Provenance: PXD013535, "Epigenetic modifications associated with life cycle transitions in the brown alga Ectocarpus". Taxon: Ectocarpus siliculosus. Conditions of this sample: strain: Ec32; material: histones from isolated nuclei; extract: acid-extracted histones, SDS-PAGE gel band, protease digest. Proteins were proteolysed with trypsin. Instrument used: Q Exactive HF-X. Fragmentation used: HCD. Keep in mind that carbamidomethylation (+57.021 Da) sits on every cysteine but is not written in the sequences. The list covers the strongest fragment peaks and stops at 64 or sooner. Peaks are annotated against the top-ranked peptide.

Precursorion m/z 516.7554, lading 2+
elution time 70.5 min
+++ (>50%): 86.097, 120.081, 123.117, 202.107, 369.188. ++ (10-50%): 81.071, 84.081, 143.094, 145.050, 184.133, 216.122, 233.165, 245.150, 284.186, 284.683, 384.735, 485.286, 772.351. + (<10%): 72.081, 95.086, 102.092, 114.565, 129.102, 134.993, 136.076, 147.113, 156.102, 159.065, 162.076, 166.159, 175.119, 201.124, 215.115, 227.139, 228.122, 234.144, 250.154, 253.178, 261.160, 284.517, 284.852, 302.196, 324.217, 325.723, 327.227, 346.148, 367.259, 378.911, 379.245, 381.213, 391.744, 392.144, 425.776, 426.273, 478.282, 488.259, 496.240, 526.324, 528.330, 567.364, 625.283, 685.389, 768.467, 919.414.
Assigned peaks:
m/z 147.113: y1+
m/z 234.144: y2+
m/z 381.213: y3+
m/z 496.240: y4+
m/z 625.283: y5+
m/z 772.351: y6+
m/z 919.414: y7+
m/z 261.160: b2+
m/z 129.102: y1-H2O+
m/z 233.165: a2+
m/z 392.144: internal FED
m/z 84.081: imm K-NH3
m/z 86.097: imm L/I
m/z 120.081: imm F
Sequence: LFFEDFSK (almost certain)
Formula: C51H69N9O14 | Calculated mass: 1031.4964 Da | Precursor mass error: -0.1 ppm | Share of listed intensity explained: 28% | From protein: Cytochrome c peroxidase, mitochondrial (Esi_0009_0009, D8LTK5) | Location: 332-339 | Residues whose order the peaks leave open: none